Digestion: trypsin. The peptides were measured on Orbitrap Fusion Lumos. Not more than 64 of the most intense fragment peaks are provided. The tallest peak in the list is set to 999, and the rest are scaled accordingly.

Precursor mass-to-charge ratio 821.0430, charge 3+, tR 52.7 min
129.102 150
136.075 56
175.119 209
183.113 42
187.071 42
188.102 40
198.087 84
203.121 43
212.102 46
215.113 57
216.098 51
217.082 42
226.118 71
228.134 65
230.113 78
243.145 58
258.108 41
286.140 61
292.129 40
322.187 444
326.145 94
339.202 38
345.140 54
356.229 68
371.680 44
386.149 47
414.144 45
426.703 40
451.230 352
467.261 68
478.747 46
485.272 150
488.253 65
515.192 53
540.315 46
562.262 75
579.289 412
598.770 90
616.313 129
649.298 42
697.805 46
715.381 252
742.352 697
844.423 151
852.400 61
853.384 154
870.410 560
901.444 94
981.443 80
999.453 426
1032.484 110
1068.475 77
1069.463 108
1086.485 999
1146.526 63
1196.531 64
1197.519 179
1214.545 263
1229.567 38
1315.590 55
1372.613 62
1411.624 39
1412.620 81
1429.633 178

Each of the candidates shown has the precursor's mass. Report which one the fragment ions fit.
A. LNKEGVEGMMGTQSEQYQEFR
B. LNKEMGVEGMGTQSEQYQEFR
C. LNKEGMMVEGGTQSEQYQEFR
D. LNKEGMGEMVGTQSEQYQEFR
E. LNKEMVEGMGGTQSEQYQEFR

LNKEMVEGMGGTQSEQYQEFR, choice E. Series b and y, matched ions: 17 for A, 19 for B, 19 for C, 17 for D and 23 for E.

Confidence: very high, 99%
Ion assignments: 136.08 immonium Y; 175.12 y1; 187.07 int(EG); 188.10 int(QS-CO); 198.09 int(QS-H2O); 212.10 int(TQ-H2O); 216.10 int(QS); 217.08 int(SE); 226.12 y3 2+; 228.13 b2; 230.11 int(TQ); 243.15 int(NK); 258.11 int(EQ); 286.14 int(VEG); 292.13 int(QY); 322.19 y2; 339.20 b3-NH3; 345.14 int(QSE); 356.23 b3; 371.68 y5 2+; 426.70 y6-H2O 2+; 451.23 y3; 467.26 b4-H2O; 485.27 b4; 488.25 int(KEMV); 562.26 y4-NH3; 579.29 y4; 598.77 y9-H2O 2+; 616.31 b5; 649.30 y10-H2O 2+; 715.38 b6; 742.35 y5; 844.42 b7; 852.40 y6-H2O; 853.38 y6-NH3; 870.41 y6; 901.44 b8; 981.44 y7-H2O; 999.45 y7; 1032.48 b9; 1068.48 y8-H2O; 1069.46 y8-NH3; 1086.49 y8; 1146.53 b11; 1196.53 y9-H2O; 1197.52 y9-NH3; 1214.55 y9; 1229.57 b12-H2O; 1315.59 y10; 1372.61 y11; 1411.62 y12-H2O; 1429.63 y12